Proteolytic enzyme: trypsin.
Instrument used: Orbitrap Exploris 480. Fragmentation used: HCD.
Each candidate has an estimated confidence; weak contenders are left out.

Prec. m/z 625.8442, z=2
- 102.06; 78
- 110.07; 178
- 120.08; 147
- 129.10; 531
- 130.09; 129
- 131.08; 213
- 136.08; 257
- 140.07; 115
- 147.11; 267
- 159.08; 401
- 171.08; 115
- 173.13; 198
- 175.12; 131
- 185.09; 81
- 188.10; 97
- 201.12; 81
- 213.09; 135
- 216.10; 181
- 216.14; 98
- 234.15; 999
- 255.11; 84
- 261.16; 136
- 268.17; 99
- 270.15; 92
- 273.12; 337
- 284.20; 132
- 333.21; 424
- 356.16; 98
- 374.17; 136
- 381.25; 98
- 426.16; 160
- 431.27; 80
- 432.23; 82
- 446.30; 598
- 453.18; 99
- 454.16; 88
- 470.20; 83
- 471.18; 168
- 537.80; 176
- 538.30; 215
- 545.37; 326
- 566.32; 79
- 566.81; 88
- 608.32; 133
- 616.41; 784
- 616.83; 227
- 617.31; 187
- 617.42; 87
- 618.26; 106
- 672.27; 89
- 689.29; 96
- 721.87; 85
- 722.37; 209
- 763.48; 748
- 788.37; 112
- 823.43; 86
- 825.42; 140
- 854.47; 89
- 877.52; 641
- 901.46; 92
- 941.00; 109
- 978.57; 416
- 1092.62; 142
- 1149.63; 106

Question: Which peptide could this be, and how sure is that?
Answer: TGNTNFAVLVSK (confidence 99%)

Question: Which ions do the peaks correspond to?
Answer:
ion	m/z
Imm-F	120.08
y1-H2O	129.10
y1-NH3	130.09
a2	131.08
y1	147.11
b2	159.08
NT-CO internal	188.10
NT internal	216.10
y2-H2O	216.14
y2	234.15
b3-H2O	255.11
b3	273.12
AVL internal	284.20
y3	333.21
b4-H2O	356.16
b4	374.17
FAVL internal	431.27
NFAV internal	432.23
y4	446.30
b5-H2O	470.20
b5-NH3	471.18
y10-H2O^2+	537.80
y10-NH3^2+	538.30
y5	545.37
y11-H2O^2+	566.32
y11-NH3^2+	566.81
y6	616.41
b6-NH3	618.26
b7-NH3	689.29
y7	763.48
y8	877.52
y9	978.57
y11	1149.63

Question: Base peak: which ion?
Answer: You are looking at y2 at m/z 234.15, which corresponds to the last 2 residues (SK), charge 1+.

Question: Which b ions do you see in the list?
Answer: b2, b3 and b4.

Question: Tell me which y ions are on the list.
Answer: y1, y2, y3, y4, y5, y6, y7, y8, y9 and y11.

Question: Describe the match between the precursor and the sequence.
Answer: Compared with the calculated m/z (625.8406), the error amounts to +5.7 ppm.